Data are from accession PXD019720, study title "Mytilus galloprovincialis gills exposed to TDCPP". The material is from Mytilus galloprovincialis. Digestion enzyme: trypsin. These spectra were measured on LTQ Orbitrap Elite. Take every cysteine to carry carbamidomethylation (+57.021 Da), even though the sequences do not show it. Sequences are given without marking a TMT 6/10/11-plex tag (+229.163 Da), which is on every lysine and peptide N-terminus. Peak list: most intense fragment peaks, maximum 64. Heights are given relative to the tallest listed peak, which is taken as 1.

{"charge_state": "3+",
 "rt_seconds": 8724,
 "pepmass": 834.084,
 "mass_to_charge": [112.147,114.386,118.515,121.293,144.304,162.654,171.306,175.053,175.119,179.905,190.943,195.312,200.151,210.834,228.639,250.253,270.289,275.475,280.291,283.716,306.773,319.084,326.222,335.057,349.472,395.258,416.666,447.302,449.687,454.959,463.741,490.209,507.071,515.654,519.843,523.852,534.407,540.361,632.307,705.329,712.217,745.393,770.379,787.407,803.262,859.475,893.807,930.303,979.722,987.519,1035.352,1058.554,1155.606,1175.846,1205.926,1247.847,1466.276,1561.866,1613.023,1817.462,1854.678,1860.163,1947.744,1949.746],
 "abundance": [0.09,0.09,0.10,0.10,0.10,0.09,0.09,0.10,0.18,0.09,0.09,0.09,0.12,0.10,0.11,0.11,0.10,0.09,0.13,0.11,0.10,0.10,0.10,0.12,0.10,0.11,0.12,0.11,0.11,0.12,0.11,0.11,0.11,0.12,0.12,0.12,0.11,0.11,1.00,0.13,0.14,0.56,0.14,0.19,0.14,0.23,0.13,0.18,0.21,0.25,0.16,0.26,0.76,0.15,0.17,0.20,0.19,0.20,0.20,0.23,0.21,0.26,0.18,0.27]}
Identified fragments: y1 = 175.119, b4 = 632.307, b5 = 745.393, y6-17 = 770.379, y6 = 787.407, y8 = 987.519, y9 = 1058.554, y10 = 1155.606
Putative IDs:
- SAEDIIQDDEPASLQQQIDR [fairly high]
Modified residues: only the fixed ones
Calculated monoisotopic mass: 2499.2292 Da
Intensity explained: 31%
Backbone bonds with an ion: 7 of 19
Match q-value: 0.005
From protein: Pericentriolar material 1 protein (MGAL_10B075933, A0A8B6DK06)
Taxon: Mytilus galloprovincialis
Order taken from the database: S1-D4, I6-E10, S13-L14, Q15-D19